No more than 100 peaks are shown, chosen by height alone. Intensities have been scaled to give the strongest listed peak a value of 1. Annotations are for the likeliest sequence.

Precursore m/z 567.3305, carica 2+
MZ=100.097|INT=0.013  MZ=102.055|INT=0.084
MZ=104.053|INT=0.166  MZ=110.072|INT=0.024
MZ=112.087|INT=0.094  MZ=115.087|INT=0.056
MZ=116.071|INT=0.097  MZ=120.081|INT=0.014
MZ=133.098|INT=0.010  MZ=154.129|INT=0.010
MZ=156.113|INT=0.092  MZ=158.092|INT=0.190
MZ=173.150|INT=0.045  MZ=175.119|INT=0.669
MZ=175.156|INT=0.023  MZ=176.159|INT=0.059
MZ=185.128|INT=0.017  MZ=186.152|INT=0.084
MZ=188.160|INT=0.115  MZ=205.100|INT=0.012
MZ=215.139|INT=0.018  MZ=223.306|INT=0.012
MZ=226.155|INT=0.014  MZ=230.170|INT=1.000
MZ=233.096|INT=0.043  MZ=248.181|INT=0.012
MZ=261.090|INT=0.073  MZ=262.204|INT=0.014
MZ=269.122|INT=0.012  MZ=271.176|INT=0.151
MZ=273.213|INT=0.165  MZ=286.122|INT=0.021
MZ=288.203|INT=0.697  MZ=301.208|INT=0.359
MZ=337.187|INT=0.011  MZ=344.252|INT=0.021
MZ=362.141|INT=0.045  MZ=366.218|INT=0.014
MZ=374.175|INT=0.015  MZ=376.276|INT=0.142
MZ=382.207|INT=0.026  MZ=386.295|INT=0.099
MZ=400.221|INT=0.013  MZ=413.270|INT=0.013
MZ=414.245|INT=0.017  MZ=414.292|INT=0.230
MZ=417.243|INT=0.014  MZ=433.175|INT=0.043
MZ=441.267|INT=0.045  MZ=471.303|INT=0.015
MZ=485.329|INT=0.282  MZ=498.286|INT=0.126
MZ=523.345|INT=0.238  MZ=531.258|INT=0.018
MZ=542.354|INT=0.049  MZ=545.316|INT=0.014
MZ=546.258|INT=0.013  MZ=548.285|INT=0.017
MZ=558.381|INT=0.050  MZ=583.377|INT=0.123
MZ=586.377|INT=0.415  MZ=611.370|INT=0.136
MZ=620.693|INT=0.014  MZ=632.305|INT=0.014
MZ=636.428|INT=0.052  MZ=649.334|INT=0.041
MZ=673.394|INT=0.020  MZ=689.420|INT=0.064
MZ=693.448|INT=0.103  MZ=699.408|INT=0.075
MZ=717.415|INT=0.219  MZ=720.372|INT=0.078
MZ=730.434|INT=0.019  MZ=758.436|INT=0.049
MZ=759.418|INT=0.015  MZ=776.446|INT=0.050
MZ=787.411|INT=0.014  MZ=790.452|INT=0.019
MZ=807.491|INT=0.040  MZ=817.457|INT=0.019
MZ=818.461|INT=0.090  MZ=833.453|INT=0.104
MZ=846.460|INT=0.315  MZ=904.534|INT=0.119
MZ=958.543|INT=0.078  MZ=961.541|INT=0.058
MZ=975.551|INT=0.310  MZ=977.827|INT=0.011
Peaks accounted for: 175.119 [y1 +R] | 288.203 [y2 +L] | 417.243 [y3 +E] | 548.285 [y4 +M] | 649.334 [y5 +T] | 720.372 [y6 +A] | 833.453 [y7 +I] | 301.208 [b1 +[+229.1629]-A] | 414.292 [b2 +I] | 485.329 [b3 +A] | 586.377 [b4 +T] | 717.415 [b5 +M] | 846.460 [b6 +E] | 158.092 [y1-NH3] | 271.176 [y2-NH3] | 400.221 [y3-NH3] | 531.258 [y4-NH3] | 632.305 [y5-NH3] | 699.408 [b5-H2O] | 273.213 [a1] | 386.295 [a2] | 558.381 [a4] | 689.420 [a5] | 818.461 [a6] | 185.128 [int(IA)] | 205.100 [int(TM-CO)] | 233.096 [int(TM)] | 261.090 [int(ME)] | 362.141 [int(TME)] | 374.175 [int(MEL)] | 433.175 [int(ATME)] | 102.055 [immonium E] | 104.053 [immonium M] | 112.087 [immonium R-NH3] | 230.170 [intact tag]
Putative peptide: [+229.1629]-AIATMELR - 99%
Mods: a TMT 6/10/11-plex tag on the N-terminus | Molecular formula: C46[13C]4H89N12[15N]O14S | Bond coverage: 7 of 7 | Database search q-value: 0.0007 | Protein: Acyl-CoA dehydrogenase family member 11 (ACAD11, Q709F0) | Location: 763-770 | Taxon: Homo sapiens | Measured neutral mass: 1132.646 Da

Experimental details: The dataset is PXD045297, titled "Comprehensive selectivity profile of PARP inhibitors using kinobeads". Source species: Homo sapiens. Sample details: material: lysate mix of HEK293, K-562, HepG2 cells and placenta; method: kinobeads pull-down, TMT labelled. Protein digestion was performed with trypsin.